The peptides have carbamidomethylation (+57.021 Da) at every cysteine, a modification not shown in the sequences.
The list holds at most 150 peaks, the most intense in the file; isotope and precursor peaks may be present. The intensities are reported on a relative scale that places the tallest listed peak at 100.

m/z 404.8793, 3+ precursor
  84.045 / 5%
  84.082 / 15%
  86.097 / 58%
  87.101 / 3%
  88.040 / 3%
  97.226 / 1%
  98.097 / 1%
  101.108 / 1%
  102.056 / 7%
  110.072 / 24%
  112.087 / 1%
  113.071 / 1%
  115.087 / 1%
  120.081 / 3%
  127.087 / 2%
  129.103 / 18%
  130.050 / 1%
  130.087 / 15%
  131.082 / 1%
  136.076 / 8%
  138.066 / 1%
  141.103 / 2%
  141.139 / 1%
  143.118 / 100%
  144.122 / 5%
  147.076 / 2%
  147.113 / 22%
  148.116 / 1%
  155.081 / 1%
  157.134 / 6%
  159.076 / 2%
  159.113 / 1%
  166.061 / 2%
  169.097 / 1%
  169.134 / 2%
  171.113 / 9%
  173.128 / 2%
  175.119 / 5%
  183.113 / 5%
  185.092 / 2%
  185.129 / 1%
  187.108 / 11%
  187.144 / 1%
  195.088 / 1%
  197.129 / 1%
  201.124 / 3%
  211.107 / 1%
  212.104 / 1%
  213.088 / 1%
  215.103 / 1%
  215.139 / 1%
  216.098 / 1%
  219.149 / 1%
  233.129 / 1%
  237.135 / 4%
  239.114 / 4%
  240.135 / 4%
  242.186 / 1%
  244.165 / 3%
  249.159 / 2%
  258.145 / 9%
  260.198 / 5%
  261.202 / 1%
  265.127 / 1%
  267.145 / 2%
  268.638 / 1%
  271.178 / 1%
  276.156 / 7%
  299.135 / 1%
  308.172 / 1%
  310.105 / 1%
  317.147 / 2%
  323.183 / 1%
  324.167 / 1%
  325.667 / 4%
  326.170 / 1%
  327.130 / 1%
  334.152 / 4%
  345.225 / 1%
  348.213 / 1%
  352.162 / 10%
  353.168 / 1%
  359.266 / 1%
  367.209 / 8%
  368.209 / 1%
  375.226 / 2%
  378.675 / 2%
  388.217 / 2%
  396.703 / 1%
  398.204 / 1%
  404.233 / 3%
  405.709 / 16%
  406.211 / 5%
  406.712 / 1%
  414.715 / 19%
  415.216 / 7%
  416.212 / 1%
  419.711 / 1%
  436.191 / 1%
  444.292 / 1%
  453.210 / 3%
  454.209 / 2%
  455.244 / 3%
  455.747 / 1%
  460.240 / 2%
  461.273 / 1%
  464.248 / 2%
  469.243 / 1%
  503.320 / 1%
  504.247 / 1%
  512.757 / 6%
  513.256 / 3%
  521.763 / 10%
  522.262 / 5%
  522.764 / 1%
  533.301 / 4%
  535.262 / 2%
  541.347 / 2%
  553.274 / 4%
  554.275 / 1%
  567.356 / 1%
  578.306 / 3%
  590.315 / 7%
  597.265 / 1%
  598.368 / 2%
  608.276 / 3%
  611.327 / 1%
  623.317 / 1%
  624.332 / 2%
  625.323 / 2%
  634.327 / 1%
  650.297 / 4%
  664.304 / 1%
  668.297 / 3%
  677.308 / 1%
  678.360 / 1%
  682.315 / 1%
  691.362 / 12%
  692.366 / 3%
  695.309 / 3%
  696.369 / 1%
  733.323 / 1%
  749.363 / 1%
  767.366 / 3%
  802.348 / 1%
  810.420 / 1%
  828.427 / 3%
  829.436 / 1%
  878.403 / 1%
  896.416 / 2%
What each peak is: 147.11 = y1, 276.16 = y2, 375.23 = y3, 590.32 = y6, 691.36 = y7, 828.43 = y8, 414.72 = y8++, 464.25 = y9++, 521.76 = y10++, 578.31 = y11++, 171.11 = b2, 623.32 = b6, 767.37 = b8, 419.71 = b9++, 469.24 = b10++, 129.10 = y1-H2O, 130.09 = y1-NH3, 810.42 = y8-H2O, 455.24 = y9-H2O++, 512.76 = y10-H2O++, 749.36 = b8-H2O, 460.24 = b10-H2O++, 143.12 = a2, 258.15 = a3, 131.08 = internal TG-CO, 159.08 = internal TG, 187.11 = internal DV-CO, 215.10 = internal DV, 216.10 = internal GSA, 237.14 = internal VH, 239.11 = internal HT, 317.15 = internal TGSA, 352.16 = internal DVH, 453.21 = internal DVHT, 84.05 = immonium E-H2O, 84.08 = immonium K-NH3, 86.10 = immonium L/I, 88.04 = immonium D, 101.11 = immonium K, 102.06 = immonium E, 110.07 = immonium H, 87.10 = immonium L/I iso1, 144.12 = a2 iso1, 148.12 = y1 iso1, 353.17 = internal DVH iso1, 415.22 = y8++ iso1, 455.75 = y9-H2O++ iso1, 513.26 = y10-H2O++ iso1, 522.26 = y10++ iso1, 522.76 = y10++ iso2, 692.37 = y7 iso1, 829.44 = y8 iso1
Candidate: GIDVHTGSAVEK (99%)
Chemical formula: C51H85N15O19; Precursor error: +1.2 ppm; Intensity explained: 71%; Bonds covered: 10 of 11; Protein match: Dihydrolipoyl dehydrogenase (lpdA, Q1D4M9); Position in protein: 229-240; Taxon: Myxococcus xanthus

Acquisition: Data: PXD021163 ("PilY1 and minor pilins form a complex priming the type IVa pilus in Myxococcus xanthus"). Sample species: Myxococcus xanthus DK 1622. Recorded for this sample: strain: DK1622 derivative. Cleavage enzyme: trypsin. MS used: Q Exactive.